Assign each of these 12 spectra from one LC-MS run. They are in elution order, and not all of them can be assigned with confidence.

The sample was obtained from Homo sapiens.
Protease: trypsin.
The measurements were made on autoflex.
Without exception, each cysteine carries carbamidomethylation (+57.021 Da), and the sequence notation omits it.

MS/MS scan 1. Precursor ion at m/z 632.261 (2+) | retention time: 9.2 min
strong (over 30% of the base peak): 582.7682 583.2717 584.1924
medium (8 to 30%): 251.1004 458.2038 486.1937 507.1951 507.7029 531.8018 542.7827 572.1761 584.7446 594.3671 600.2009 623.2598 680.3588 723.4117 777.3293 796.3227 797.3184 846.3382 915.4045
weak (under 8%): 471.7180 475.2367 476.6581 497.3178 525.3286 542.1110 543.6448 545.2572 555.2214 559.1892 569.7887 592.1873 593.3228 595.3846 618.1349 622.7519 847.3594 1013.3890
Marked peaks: y4 497.3178, y5 594.3671, y6 723.4117, y8-H2O++ 475.2367, b5-H3PO4 572.1761, parent-H3PO4++ 583.2717, parent-H2O++ 623.2598
Possible peptides:
1. S[Phospho]EDEEPPPKR, 70%

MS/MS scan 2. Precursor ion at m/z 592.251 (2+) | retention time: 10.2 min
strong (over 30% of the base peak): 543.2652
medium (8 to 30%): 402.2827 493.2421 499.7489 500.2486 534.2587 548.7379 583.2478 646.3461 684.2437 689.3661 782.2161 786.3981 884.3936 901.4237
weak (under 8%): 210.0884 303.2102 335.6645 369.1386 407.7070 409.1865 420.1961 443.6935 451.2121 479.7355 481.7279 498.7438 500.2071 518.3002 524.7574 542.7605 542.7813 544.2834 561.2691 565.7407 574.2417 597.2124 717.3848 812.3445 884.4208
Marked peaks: y2 303.2102, y3 402.2827, y5 646.3461, y6 717.3848, y7 884.3936, y8++ 500.2071, y9++ 548.7379, b7 782.2161, y7-H3PO4 786.3981, y8-H3PO4 901.4237, y8-H3PO4++ 451.2121, y9-H3PO4++ 499.7489, b4-H3PO4 369.1386, b7-H3PO4 684.2437, parent-H3PO4++ 543.2652, parent-H2O++ 583.2478, y9-H3PO4++ M+1 500.2486
Possible peptides:
1. SPDS[Phospho]AEDVRK, 99%
Molecular formula: C44H75N14O22P | Calculated mass: 1182.4918 Da | Intensity explained: 68% | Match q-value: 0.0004 | Cleavage: one end was not made by the enzyme

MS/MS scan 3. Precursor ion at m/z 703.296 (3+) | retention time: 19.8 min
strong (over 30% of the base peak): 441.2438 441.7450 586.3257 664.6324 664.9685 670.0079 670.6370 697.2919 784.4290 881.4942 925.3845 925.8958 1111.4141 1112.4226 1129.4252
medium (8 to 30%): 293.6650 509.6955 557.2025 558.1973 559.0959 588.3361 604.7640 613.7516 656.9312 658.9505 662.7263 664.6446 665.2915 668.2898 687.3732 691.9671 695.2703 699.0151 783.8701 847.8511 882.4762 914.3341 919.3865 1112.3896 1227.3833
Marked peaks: y5 586.3257, y5++ 293.6650, y6 687.3732, y7 784.4290, y8 881.4942, y8++ 441.2438, y16++ 925.3845, b10 1227.3833, b11++ 662.7263, b8-H2O 914.3341, b10-H3PO4 1129.4252, b11-H3PO4++ 613.7516, parent-H3PO4+++ 670.6370, parent-H2O+++ 697.2919
Possible peptides:
1. EEGEDKEDS[Phospho]QPPTPVSQR, 85%
Molecular formula: C82H131N24O39P | Calculated mass: 2106.8743 Da | Intensity explained: 45% | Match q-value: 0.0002 | Organism: Homo sapiens | Cleavage: one end was not made by the enzyme

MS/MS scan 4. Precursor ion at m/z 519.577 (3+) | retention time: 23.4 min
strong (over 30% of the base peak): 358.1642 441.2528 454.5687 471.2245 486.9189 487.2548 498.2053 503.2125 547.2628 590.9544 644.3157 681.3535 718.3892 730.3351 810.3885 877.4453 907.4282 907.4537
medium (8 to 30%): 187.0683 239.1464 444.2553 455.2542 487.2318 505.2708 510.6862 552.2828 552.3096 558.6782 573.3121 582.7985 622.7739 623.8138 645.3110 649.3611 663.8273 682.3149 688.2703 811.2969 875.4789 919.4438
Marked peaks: y5 547.2628, y6 644.3157, y9++ 503.2125, y13++ 730.3351, b5 552.3096, b6 649.3611, y8-H3PO4 810.3885, y9-H3PO4 907.4282, y11-NH3++ 622.7739, y13-H3PO4++ 681.3535, b10-H3PO4++ 505.2708, parent-H3PO4+++ 486.9189, parent-H3PO4+++ M+1 487.2548
Possible peptides:
1. PPTQKPPS[Phospho]PPMSGR, 90%
Molecular formula: C64H106N19O22PS | Calculated mass: 1555.7218 Da | Intensity explained: 47% | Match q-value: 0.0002 | Organism: Homo sapiens | Cleavage: one end was not made by the enzyme

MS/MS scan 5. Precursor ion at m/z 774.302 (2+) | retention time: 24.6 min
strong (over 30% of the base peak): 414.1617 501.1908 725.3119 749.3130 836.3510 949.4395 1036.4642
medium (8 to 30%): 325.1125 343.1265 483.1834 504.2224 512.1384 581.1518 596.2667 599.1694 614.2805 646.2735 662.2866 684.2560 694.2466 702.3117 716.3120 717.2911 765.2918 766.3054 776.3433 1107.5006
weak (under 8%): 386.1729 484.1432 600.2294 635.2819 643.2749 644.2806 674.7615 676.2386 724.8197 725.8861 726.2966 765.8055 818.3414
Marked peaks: y4 504.2224, y6 662.2866, y7 749.3130, y8 836.3510, y9 949.4395, y10 1036.4642, y11 1107.5006, b5 512.1384, b6 599.1694, y6-H2O 644.2806, y8-H2O 818.3414, y13-H3PO4++ 646.2735, b4-H3PO4 343.1265, b5-H3PO4 414.1617, b6-H3PO4 501.1908, b6-H2O 581.1518, b7-H3PO4 614.2805, b7-H2O 694.2466, b14-H2O++ 674.7615, a5 484.1432, parent-H3PO4++ 725.3119, parent-H2O++ 765.2918
Possible peptides:
1. SAS[Phospho]DASISSGTHGQY, 80%
2. S[Phospho]ASDASISSGTHGQY, 15%
Too few site-determining ions to place the modification firmly.
Organism: Homo sapiens

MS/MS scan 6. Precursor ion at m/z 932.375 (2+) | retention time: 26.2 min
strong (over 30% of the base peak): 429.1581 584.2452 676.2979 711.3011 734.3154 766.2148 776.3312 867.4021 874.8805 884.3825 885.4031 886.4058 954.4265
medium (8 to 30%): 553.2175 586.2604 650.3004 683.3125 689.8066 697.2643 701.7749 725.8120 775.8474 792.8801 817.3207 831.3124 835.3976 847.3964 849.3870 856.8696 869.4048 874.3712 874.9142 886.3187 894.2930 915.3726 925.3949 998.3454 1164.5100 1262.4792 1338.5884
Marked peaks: y5 584.2452, y6 683.3125, y8 867.4021, y9 954.4265, y8-H2O 849.3870, b7-H3PO4 711.3011, b12-H2O 1262.4792
Possible peptides:
1. NVDSS[Phospho]PETSPSVSPM[Oxidation]PH, 55%
2. NVDS[Phospho]SPETSPSVSPM[Oxidation]PH, 20%
Too few site-determining ions to place the modification firmly.

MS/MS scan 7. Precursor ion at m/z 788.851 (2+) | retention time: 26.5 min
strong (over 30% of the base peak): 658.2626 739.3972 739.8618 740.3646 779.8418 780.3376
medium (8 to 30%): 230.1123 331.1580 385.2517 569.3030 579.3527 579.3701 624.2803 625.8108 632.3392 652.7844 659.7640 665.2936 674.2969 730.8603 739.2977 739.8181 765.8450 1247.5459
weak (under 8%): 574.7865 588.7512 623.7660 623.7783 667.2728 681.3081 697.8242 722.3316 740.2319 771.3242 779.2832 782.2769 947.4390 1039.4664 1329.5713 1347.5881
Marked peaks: y2 230.1123, y3 331.1580, b5 667.2728, b10++ 623.7783, b11 1347.5881, b11++ 674.2969, b5-H3PO4 569.3030, b10-H3PO4++ 574.7865, b11-H2O 1329.5713, b11-H2O++ 665.2936, parent-H3PO4++ 739.8618, parent-H2O++ 779.8418, parent-NH3++ 780.3376, b10++ M+1 624.2803, parent-H3PO4++ M+1 740.3646
Possible peptides:
1. LRTES[Phospho]IEEHATPN, 40%
2. LRT[Phospho]ESIEEHATPN, 10%
Too few site-determining ions to place the modification firmly.

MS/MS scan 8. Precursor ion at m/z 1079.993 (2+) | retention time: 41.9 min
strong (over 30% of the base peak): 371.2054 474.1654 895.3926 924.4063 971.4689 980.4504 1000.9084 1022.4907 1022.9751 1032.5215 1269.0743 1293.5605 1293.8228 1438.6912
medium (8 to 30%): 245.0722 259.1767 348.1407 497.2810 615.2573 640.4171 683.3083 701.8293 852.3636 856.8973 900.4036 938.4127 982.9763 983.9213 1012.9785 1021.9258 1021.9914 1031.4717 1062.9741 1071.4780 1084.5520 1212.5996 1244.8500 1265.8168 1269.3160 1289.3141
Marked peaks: y10 900.4036, y11 971.4689, y12 1084.5520, y13 1212.5996, y15 1438.6912, y18++ 895.3926, y20++ 980.4504, y7-H2O 683.3083, parent-NH3++ 1071.4780
Possible peptides:
1. AQLGPSS[Phospho]PEQLAAGAEEGGGPR, 70%
2. AQLGPS[Phospho]SPEQLAAGAEEGGGPR, 10%
Too few site-determining ions to place the modification firmly.

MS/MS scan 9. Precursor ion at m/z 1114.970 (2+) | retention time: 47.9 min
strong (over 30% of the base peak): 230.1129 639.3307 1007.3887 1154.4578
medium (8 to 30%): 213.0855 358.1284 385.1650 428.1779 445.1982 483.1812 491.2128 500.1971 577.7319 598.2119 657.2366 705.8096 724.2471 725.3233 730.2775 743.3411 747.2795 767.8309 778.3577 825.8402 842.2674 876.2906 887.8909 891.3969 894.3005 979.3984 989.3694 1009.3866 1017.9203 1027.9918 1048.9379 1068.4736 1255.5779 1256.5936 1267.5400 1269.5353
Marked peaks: y2 230.1129, y4 445.1982, b7 894.3005, b8 1007.3887, b9 1154.4578, b9++ 577.7319, b10 1267.5400, b18++ 1048.9379, y2-NH3 213.0855, y4-NH3 428.1779, b7-H2O 876.2906, b8-H2O 989.3694, a8 979.3984, internal FLDD 491.2128
Possible peptides:
1. KY[Phospho]SSCSTIFLDDSTVSQPN, 65%
2. KYSS[Phospho]CSTIFLDDSTVSQPN, 10%
3. KYS[Phospho]SCSTIFLDDSTVSQPN, 10%
Too few site-determining ions to place the modification firmly.

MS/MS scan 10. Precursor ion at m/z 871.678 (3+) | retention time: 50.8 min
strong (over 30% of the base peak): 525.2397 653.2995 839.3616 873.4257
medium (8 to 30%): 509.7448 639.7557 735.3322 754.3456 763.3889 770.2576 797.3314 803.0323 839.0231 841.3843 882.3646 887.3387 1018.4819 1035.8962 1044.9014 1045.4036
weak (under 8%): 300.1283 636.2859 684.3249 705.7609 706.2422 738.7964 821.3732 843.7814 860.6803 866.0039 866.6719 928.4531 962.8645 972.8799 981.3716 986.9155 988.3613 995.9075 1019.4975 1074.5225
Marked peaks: y3 300.1283, y5 525.2397, y6 653.2995, y7 754.3456, y8 841.3843, y14++ 770.2576, b9 1074.5225, b18++ 1044.9014, b18-H3PO4++ 995.9075, b18-H2O++ 1035.8962, parent-H3PO4+++ 839.0231, parent-NH3+++ 866.0039, parent-H3PO4+++ M+1 839.3616
Possible peptides:
1. LLSVHDFDFEGDS[Phospho]DDSTQPQGHS, 80%
2. LLS[Phospho]VHDFDFEGDSDDSTQPQGHS, 5%
Too few site-determining ions to place the modification firmly.
Organism: Homo sapiens

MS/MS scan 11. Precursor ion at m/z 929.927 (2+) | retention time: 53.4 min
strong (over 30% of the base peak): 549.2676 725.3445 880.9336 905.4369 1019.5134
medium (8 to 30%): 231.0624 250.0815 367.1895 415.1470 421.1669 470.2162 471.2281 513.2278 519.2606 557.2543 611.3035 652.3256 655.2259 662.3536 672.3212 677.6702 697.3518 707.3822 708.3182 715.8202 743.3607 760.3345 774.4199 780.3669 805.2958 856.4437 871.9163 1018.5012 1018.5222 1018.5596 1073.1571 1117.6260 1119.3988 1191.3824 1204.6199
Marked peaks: y5 549.2676, y6 662.3536, y9 905.4369, y10 1018.5222, y12 1204.6199, b6 655.2259, b6-H3PO4 557.2543, b8-H3PO4 743.3607, b9-H3PO4 856.4437, parent-H3PO4++ 880.9336
Possible peptides:
1. LAS[Phospho]TN[Deamidated]SSVLGADLPSSMK, 85%
Molecular formula: C74H128N19O32PS | Calculated mass: 1857.8431 Da | Intensity explained: 39% | Organism: Homo sapiens

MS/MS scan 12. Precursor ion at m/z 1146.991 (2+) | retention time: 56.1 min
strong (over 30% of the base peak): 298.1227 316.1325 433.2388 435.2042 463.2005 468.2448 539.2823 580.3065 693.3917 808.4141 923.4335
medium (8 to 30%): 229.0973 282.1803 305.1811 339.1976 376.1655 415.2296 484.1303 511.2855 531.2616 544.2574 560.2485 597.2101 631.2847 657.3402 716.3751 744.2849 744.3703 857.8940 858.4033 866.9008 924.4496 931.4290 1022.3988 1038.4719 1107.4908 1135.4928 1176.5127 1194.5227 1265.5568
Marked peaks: y3 305.1811, y4 433.2388, y5 580.3065, y6 693.3917, y7 808.4141, y8 923.4335, y9 1038.4719, b3 316.1325, b4 463.2005, b5 560.2485, b6 631.2847, b7 744.3703, y4-H2O 415.2296, y10-H3PO4 1107.4908, y11-H3PO4 1194.5227, y12-H3PO4 1265.5568, y17-H3PO4++ 866.9008, b3-H2O 298.1227, a4 435.2042, a7 716.3751, internal PM 229.0973, internal PAL 282.1803, internal PMF 376.1655, internal PALGE 468.2448, internal PALGEA 539.2823, internal PMFPA 544.2574, internal PMFPAL 657.3402
Possible peptides:
1. SPMFPALGEASS[Phospho]DDDLFQSAK, 80%
2. SPMFPALGEAS[Phospho]SDDDLFQSAK, 20%
Too few site-determining ions to place the modification firmly.